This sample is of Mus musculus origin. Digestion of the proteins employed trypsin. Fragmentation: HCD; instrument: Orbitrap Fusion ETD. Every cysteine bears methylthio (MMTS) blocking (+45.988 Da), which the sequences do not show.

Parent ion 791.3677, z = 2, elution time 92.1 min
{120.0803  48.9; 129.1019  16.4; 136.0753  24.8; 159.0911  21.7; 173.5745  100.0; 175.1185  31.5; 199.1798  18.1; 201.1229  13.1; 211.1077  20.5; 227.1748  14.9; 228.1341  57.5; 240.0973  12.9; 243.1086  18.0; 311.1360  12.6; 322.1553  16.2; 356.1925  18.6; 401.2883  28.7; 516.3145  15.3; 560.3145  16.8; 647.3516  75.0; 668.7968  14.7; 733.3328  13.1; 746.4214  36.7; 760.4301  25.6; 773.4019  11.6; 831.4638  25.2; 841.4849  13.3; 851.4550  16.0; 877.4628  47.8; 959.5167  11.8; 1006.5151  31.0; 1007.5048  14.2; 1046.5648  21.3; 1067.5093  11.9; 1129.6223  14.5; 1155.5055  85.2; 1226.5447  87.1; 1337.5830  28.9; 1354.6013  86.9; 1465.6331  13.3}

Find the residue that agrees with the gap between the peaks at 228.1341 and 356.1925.
Delta = 128.0584; match: glutamine (Q) (residue mass 128.0586).

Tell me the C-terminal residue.
Residue: arginine (R).

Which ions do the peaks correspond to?
y1 +R 175.1185, y3 +IL 401.2883, y4 +D 516.3145, y5 +M 647.3516, y6 +V 746.4214, y7 +M 877.4628, y8 +E 1006.5151, y9 +C 1155.5055, y10 +A 1226.5447, y11 +Q 1354.6013, b2 +VQ 228.1341, b3 +Q 356.1925, y11-NH3 1337.5830, y11-H2O^2 668.7968, y12-NH3 1465.6331, b2-NH3 211.1077, int(IL-CO) 199.1798, int(IL) 227.1748

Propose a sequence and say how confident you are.
VQQACEMVMDILR
Estimated confidence: very strong, 99%

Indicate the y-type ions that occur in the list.
y1, y3, y4, y5, y6, y7, y8, y9, y10 and y11.

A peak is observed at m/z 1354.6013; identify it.
mz=1354.6013; ion=y11; description=the last 11 residues (QACEMVMDILR), charge 1+